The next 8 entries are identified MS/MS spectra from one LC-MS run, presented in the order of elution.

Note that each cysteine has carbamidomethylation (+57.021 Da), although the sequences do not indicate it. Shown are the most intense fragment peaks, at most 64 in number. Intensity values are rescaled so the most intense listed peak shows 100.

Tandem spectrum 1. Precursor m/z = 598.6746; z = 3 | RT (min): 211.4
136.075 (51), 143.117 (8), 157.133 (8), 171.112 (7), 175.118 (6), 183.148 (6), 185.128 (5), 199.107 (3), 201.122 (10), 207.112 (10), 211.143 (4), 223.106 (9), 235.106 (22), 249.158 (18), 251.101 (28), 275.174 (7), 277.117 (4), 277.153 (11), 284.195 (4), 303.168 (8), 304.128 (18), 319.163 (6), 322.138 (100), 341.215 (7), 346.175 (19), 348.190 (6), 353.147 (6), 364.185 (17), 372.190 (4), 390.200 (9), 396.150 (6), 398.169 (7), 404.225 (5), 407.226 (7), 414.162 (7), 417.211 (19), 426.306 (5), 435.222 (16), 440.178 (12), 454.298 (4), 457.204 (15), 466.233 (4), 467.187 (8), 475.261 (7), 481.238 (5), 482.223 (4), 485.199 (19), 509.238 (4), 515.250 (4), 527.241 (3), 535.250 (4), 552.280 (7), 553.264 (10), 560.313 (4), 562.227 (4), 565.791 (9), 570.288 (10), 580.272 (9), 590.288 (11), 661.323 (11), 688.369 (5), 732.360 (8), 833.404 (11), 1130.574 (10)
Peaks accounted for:
* 175.118 = y1+
* 404.225 = y4+
* 475.261 = y5+
* 590.288 = y6+
* 661.323 = y7+
* 732.360 = y8+
* 833.404 = y9+
* 417.211 = y9++
* 1130.574 = y12+
* 565.791 = y12++
* 171.112 = b2+
* 284.195 = b3+
* 341.215 = b4+
* 454.298 = b5+
* 143.117 = a2+
* 426.306 = a5+
Best candidate: AVLGLPIPSITAADAAASR [very high]
Modifications: none; Bond coverage: 12 of 18; Precursor neutral mass: 1793.002 Da

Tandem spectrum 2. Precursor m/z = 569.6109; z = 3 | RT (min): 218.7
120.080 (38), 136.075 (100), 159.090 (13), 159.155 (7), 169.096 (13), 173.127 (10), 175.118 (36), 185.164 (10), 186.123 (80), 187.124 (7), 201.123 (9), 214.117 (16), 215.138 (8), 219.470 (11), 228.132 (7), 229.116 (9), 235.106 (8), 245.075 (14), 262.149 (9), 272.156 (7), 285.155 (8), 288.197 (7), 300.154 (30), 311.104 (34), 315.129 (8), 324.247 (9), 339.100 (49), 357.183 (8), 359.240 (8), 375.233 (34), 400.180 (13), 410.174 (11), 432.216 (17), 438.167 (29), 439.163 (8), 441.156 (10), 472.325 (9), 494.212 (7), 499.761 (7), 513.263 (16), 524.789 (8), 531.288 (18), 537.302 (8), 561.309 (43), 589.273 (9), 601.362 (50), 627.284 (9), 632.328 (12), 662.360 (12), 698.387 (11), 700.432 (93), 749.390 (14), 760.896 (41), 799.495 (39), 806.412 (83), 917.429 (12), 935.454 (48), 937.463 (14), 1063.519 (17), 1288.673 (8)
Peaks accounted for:
* 175.118 = y1+
* 262.149 = y2+
* 375.233 = y3+
* 561.309 = y4+
* 662.360 = y5+
* 749.390 = y6+
* 806.412 = y7+
* 935.454 = y8+
* 1063.519 = y9+
* 214.117 = b2+
* 285.155 = b3+
* 400.180 = b4+
* 513.263 = b5+
* 272.156 = y4-H2O++
* 589.273 = y10-NH3++
* 627.284 = b6-NH3+
* 186.123 = a2+
* 300.154 = int ADL
* 315.129 = int QEG
* 159.090 = W immonium
Best candidate: NVADLMQEGSTWLSR [very high]
Modifications: none; Bond coverage: 13 of 14; Precursor neutral mass: 1705.811 Da

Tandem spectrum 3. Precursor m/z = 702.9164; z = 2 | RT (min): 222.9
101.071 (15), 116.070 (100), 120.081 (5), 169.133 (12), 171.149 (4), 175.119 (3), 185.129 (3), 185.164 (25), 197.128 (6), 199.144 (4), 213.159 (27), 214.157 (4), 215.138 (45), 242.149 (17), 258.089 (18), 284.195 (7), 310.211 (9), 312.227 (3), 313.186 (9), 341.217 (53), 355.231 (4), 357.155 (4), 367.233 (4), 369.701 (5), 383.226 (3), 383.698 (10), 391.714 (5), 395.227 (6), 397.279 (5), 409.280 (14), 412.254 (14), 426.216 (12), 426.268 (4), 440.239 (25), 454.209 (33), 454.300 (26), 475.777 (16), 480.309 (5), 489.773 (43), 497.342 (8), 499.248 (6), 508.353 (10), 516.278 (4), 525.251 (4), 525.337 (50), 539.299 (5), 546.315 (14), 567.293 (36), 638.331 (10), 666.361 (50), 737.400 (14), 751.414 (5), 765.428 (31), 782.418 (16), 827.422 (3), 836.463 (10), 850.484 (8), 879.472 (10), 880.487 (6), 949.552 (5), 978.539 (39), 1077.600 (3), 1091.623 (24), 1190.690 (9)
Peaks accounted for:
* 116.070 = y1+
* 215.138 = y2+
* 880.487 = y8+
* 213.159 = b2+
* 341.217 = b3+
* 454.300 = b4+
* 525.337 = b5+
* 782.418 = b7+
* 879.472 = b8+
* 978.539 = b9+
* 1091.623 = b10+
* 1190.690 = b11+
* 197.128 = y2-H2O+
* 409.280 = y4-H2O+
* 185.164 = a2+
* 497.342 = a5+
* 171.149 = int VV-CO
* 185.129 = int LA
* 199.144 = int VV
* 242.149 = int IQ
* 258.089 = int PC
* 310.211 = int PVL
* 312.227 = int VLV
* 313.186 = int QLA
* 355.231 = int IQL
* 357.155 = int CPV
* 426.268 = int IQLA
* 454.209 = int PCPV
* 567.293 = int PCPVL
* 666.361 = int PCPVLV
* 101.071 = Q immonium
Best candidate: VIQLAPCPVLVVP [very high]
Modifications: only the fixed ones; Bond coverage: 10 of 12; Precursor neutral mass: 1403.818 Da

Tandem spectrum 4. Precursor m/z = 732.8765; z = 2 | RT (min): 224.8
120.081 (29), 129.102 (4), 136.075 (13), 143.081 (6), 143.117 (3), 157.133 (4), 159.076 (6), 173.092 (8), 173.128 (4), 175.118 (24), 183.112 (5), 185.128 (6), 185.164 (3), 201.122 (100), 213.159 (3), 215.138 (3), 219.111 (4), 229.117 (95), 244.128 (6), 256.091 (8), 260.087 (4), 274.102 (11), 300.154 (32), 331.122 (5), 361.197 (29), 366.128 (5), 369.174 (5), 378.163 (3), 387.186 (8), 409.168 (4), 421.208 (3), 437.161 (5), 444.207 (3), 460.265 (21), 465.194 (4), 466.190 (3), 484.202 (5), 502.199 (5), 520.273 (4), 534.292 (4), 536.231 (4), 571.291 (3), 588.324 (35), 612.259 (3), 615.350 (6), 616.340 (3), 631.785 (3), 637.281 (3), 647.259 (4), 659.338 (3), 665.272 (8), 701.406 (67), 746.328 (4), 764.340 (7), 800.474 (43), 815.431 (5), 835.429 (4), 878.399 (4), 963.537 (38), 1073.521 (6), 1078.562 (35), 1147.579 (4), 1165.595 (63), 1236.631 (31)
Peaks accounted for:
* 175.118 = y1+
* 361.197 = y2+
* 460.265 = y3+
* 588.324 = y4+
* 701.406 = y5+
* 800.474 = y6+
* 963.537 = y7+
* 1078.562 = y8+
* 1165.595 = y9+
* 1236.631 = y10+
* 229.117 = b2+
* 300.154 = b3+
* 387.186 = b4+
* 665.272 = b6+
* 764.340 = b7+
* 571.291 = y4-NH3+
* 1147.579 = y9-H2O+
* 369.174 = b4-H2O+
* 484.202 = b5-H2O+
* 647.259 = b6-H2O+
* 746.328 = b7-H2O+
* 201.122 = a2+
* 637.281 = a6+
* 157.133 = int LA-CO
* 159.076 = int AS
* 185.128 = int LA
* 185.164 = int VL-CO
* 213.159 = int VL
* 256.091 = int ASD-H2O
* 274.102 = int ASD
* 366.128 = int SDY
* 378.163 = int DYV
* 465.194 = int SDYV
* 136.075 = Y immonium
Best candidate: DLASDYVLQVWR [very high]
Modifications: none; Bond coverage: 10 of 11; Precursor neutral mass: 1463.738 Da

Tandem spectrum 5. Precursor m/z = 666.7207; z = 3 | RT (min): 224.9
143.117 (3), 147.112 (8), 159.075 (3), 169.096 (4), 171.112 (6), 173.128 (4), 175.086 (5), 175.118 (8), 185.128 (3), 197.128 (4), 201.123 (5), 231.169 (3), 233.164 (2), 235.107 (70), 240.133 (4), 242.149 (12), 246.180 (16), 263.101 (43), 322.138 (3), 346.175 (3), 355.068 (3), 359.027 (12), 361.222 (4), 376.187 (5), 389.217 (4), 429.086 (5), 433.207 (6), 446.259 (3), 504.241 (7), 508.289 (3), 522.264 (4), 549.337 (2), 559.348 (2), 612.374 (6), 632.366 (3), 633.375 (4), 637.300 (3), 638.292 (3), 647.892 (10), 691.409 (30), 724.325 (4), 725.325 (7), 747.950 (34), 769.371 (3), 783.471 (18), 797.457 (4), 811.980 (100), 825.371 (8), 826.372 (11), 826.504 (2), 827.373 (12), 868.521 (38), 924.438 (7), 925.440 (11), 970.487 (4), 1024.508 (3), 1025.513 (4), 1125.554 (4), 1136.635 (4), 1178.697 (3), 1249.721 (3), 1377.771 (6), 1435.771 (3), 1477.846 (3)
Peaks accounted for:
* 147.112 = y1+
* 246.180 = y2+
* 446.259 = y4+
* 559.348 = y5+
* 826.504 = y8+
* 612.374 = y12++
* 647.892 = y13++
* 691.409 = y14++
* 747.950 = y15++
* 783.471 = y16++
* 811.980 = y17++
* 868.521 = y18++
* 263.101 = b2+
* 376.187 = b3+
* 433.207 = b4+
* 504.241 = b5+
* 235.107 = a2+
* 143.117 = int LG-CO
* 159.075 = int SA
* 169.096 = int PA
* 171.112 = int LG
* 173.128 = int LS-CO
* 185.128 = int AL
* 201.123 = int LS
* 242.149 = int LGA
* 389.217 = int FLGA
Best candidate: DFLGALSAAAVRPAVIAEVK [high]
Modifications: none; Bond coverage: 12 of 19; Precursor neutral mass: 1997.140 Da

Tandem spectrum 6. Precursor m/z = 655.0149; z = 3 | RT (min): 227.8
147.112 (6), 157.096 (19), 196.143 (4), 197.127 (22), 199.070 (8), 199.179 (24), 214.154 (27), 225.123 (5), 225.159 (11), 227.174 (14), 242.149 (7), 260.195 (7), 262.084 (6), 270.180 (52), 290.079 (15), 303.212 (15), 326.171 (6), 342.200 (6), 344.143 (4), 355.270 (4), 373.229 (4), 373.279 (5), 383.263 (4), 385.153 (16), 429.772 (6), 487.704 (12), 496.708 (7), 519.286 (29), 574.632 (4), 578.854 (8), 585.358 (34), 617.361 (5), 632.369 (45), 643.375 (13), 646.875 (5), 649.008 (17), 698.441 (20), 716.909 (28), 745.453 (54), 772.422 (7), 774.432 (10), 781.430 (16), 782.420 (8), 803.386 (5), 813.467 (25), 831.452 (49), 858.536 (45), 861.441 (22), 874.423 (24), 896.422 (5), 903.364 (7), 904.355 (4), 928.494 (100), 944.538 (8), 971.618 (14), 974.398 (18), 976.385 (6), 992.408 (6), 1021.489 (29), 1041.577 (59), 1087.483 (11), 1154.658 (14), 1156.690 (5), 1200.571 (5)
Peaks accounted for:
* 147.112 = y1+
* 303.212 = y2+
* 519.286 = y4+
* 632.369 = y5+
* 745.453 = y6+
* 373.229 = y6++
* 858.536 = y7+
* 429.772 = y7++
* 971.618 = y8+
* 1156.690 = y10+
* 578.854 = y10++
* 643.375 = y11++
* 716.909 = y12++
* 781.430 = y13++
* 861.441 = y14++
* 574.632 = y14+++
* 242.149 = b2+
* 992.408 = b8+
* 772.422 = y13-H2O++
* 225.123 = b2-NH3+
* 385.153 = b3-NH3+
* 903.364 = b7-H2O+
* 974.398 = b8-H2O+
* 1087.483 = b9-H2O+
* 1200.571 = b10-H2O+
* 214.154 = a2+
* 649.008 = prec-H2O+++
* 199.179 = int LL-CO
* 227.174 = int LL
* 262.084 = int CE-CO
* 290.079 = int CE
Best candidate: QICEFENALLLLTDRK [very high]
Modifications: only the fixed ones; Bond coverage: 12 of 15; Precursor neutral mass: 1962.023 Da

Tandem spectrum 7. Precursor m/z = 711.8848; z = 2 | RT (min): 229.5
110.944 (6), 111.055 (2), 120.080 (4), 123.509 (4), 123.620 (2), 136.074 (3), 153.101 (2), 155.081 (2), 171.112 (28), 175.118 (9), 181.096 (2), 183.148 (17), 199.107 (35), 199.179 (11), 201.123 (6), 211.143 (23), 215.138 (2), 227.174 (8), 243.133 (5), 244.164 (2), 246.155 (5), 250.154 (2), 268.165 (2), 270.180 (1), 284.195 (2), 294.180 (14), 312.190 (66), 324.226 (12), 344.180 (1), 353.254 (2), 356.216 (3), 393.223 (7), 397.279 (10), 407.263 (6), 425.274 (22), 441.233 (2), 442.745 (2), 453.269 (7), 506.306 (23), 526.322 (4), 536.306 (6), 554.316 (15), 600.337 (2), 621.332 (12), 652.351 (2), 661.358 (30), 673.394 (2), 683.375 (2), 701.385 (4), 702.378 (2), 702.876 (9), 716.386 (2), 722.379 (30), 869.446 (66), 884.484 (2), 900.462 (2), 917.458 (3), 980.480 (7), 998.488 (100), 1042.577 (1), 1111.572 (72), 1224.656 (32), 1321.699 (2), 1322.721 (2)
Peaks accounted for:
* 175.118 = y1+
* 246.155 = y2+
* 393.223 = y3+
* 506.306 = y4+
* 621.332 = y5+
* 722.379 = y6+
* 869.446 = y7+
* 998.488 = y8+
* 1111.572 = y9+
* 1224.656 = y10+
* 1321.699 = y11+
* 661.358 = y11++
* 199.107 = b2+
* 312.190 = b3+
* 425.274 = b4+
* 554.316 = b5+
* 701.385 = b6+
* 917.458 = b8+
* 980.480 = y8-H2O+
* 652.351 = y11-H2O++
* 181.096 = b2-H2O+
* 294.180 = b3-H2O+
* 407.263 = b4-H2O+
* 536.306 = b5-H2O+
* 683.375 = b6-H2O+
* 171.112 = a2+
* 284.195 = a3+
* 397.279 = a4+
* 526.322 = a5+
* 702.876 = prec-H2O++
* 183.148 = int PL-CO
* 199.179 = int LL-CO
* 211.143 = int PL
* 215.138 = int LE-CO
* 227.174 = int LL
* 243.133 = int LE
* 324.226 = int PLL
* 356.216 = int LLE
* 453.269 = int PLLE
* 600.337 = int PLLEF
* 120.080 = F immonium
Best candidate: TPLLEFTDLFAR [very high]
Modifications: none; Bond coverage: 11 of 11; Precursor neutral mass: 1421.755 Da

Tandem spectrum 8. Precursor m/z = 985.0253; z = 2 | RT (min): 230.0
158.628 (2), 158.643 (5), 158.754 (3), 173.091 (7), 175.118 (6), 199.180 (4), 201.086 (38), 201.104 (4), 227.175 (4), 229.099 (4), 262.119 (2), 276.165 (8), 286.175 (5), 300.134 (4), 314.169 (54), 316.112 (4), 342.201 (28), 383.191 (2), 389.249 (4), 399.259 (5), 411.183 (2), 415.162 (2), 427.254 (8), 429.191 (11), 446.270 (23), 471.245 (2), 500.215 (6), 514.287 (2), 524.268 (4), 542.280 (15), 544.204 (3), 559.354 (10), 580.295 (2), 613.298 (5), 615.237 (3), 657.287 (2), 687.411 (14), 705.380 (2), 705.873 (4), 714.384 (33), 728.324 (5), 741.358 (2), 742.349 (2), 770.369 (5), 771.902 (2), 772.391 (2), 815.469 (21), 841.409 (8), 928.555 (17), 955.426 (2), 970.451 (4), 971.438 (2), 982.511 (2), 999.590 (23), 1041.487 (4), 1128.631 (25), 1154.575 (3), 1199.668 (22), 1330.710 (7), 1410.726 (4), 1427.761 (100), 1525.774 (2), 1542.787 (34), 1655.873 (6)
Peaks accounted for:
* 175.118 = y1+
* 276.165 = y2+
* 389.249 = y3+
* 446.270 = y4+
* 559.354 = y5+
* 687.411 = y6+
* 815.469 = y7+
* 928.555 = y8+
* 999.590 = y9+
* 1128.631 = y10+
* 1199.668 = y11+
* 1330.710 = y12+
* 1427.761 = y13+
* 714.384 = y13++
* 1542.787 = y14+
* 771.902 = y14++
* 1655.873 = y15+
* 201.086 = b2+
* 314.169 = b3+
* 427.254 = b4+
* 542.280 = b5+
* 770.369 = b7+
* 841.409 = b8+
* 970.451 = b9+
* 1041.487 = b10+
* 1154.575 = b11+
* 1410.726 = y13-NH3+
* 705.380 = y13-H2O++
* 705.873 = y13-NH3++
* 1525.774 = y14-NH3+
* 524.268 = b5-H2O+
* 173.091 = a2+
* 286.175 = a3+
* 399.259 = a4+
* 514.287 = a5+
* 199.180 = int LL-CO
* 201.104 = int PM-CO
* 227.175 = int LL
* 229.099 = int PM
* 300.134 = int PMA
* 342.201 = int LLD
* 415.162 = int DPMA
* 471.245 = int ELLD
* 500.215 = int PMAEA
* 613.298 = int PMAEAL
Best candidate: AELLDPMAEALQQLGLTR [very high]
Modifications: none; Bond coverage: 16 of 17; Precursor neutral mass: 1968.036 Da

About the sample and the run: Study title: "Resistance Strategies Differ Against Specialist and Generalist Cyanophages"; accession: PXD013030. Sample details: organism: Synechococcus; treatment: cyanophage infection. Proteins were cut into peptides with trypsin. Acquired on Q Exactive with HCD.